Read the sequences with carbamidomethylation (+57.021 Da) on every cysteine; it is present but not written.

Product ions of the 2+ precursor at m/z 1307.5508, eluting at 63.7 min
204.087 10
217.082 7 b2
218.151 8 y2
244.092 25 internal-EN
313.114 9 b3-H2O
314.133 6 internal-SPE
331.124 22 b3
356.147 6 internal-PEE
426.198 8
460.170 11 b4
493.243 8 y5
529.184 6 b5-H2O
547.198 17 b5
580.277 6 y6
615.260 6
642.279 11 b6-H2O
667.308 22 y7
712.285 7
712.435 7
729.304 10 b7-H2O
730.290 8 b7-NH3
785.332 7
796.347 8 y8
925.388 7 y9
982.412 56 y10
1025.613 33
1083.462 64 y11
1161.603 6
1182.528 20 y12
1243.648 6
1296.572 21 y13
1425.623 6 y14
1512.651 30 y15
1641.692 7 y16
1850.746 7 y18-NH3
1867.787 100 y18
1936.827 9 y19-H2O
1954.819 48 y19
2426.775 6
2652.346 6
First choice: SENESLSPEESENVTGEESSGSMAK [99%]
Modifications: none | Chemical formula: C102H164N28O50S | Protein: Actin-histidine N-methyltransferase (Setd3, Q91WC0) | Protein's organism: Mus musculus | Residues whose order the peaks leave open: S1-E2, P8-E9, G21-M23, A24-K25

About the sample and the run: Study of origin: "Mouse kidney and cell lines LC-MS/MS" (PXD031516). The sample was prepared from Mus musculus. The sample: genotype: wild type. The proteins underwent trypsin digestion. Dissociation method: HCD.